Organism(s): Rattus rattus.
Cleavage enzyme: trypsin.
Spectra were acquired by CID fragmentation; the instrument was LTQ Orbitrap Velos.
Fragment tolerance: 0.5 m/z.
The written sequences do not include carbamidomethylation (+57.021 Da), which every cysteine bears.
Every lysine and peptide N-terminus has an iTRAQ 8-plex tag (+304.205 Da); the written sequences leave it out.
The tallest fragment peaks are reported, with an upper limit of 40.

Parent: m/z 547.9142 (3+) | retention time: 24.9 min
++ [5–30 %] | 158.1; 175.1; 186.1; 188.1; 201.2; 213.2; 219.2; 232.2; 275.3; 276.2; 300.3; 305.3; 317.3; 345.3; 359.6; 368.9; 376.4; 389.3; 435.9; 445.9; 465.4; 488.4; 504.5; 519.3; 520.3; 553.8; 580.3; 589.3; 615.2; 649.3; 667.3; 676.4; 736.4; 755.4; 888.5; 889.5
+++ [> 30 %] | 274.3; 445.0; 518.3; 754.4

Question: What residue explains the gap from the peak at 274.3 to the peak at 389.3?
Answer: Peak-to-peak difference 115.0; matches aspartate (D), residue mass 115.0.

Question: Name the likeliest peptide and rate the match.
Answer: CDSSPDSAEDVR - very high, 99%

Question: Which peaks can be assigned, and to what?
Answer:
158.1  y1-NH3
175.1  y1
274.3  y2
389.3  y3
445.0  y8++
465.4  b1
488.4  y9++
518.3  y4
519.3  y4 isotope
553.8  b8-H2O++
580.3  b2
589.3  y5
649.3  b3-H2O
667.3  b3
676.4  y6
736.4  b4-H2O
754.4  b4
755.4  b4 isotope
888.5  y8
889.5  y8 isotope

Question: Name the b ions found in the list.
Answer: b1, b2, b3 and b4.

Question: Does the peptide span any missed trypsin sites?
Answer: None present.

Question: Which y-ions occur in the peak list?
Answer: y1, y2, y3, y4, y5, y6, y8 and y9.